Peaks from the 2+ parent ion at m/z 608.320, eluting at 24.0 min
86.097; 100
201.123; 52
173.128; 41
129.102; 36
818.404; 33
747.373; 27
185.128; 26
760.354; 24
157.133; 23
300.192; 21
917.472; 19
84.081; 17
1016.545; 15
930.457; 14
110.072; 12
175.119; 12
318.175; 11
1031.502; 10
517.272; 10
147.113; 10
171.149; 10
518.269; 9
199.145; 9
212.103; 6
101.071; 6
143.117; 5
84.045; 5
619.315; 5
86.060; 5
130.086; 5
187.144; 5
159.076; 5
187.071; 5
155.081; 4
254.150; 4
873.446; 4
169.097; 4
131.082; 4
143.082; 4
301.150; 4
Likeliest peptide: IATGLNEAQGNK
How sure: almost certain
Elemental formula: C50H86N16O19; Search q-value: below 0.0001; Measured neutral mass: 1214.625 Da; Order taken from the database: I1-A2, N6-E7, A8-Q9, G10-N11
Identified fragments: 84.045 = imm E-H2O | 84.081 = imm K-NH3 | 86.097 = imm L/I | 101.071 = imm Q | 129.102 = y1-H2O | 130.086 = y1-NH3 | 147.113 = y1 | 157.133 = a2 | 185.128 = b2 | 301.150 = y3-NH3 | 318.175 = y3 | 517.272 = y5 | 760.354 = y7 | 873.446 = y8 | 930.457 = y9 | 1031.502 = y10

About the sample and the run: This one is from Phaeocystis antarctica. The proteins were cleaved with trypsin. Data acquired on Q Exactive.